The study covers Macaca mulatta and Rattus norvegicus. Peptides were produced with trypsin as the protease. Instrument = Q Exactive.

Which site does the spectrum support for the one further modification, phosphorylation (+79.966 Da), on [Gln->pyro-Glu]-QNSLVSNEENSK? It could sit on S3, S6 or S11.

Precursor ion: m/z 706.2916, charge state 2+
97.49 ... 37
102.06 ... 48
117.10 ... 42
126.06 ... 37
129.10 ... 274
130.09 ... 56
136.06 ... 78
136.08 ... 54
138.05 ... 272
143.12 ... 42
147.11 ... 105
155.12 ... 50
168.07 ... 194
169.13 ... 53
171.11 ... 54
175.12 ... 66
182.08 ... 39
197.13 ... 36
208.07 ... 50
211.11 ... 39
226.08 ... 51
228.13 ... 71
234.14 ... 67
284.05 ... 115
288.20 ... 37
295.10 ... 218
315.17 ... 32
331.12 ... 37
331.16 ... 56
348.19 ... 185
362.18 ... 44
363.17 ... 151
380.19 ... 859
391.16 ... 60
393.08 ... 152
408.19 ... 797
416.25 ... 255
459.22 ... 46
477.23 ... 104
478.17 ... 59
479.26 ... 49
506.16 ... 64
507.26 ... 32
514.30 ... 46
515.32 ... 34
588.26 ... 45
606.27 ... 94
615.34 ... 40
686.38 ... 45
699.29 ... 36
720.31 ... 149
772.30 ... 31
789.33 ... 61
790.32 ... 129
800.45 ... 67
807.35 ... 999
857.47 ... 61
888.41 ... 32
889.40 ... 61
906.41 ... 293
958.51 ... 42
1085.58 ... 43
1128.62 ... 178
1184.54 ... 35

The peptide is [Gln->pyro-Glu]-QNS[Phospho]LVSNEENSK, with the modification on S3. Agreement with b3+ at 393.08, y7+ at 807.35 and y8+ at 906.41 is found for S3 but not for S6. On the basis of y3+ at 348.19, y7+ at 807.35 and y8+ at 906.41, the site that fits is S3, not S11.

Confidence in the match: confident
Marked peaks:
ion	m/z
immonium E	102.06
y1-H2O+	129.10
y1-NH3+	130.09
y1+	147.11
b2-H2O+	208.07
b2+	226.08
y2+	234.14
b3-H3PO4+	295.10
int. SNE	331.12
y3-NH3+	331.16
y3+	348.19
b3+	393.08
b4-H3PO4+	408.19
y4-H2O+	459.22
y4+	477.23
a4+	478.17
b4+	506.16
b5-H3PO4+	507.26
y5-H2O+	588.26
y5+	606.27
y6+	720.31
y7-H2O+	789.33
y7-NH3+	790.32
y7+	807.35
y8-H2O+	888.41
y8+	906.41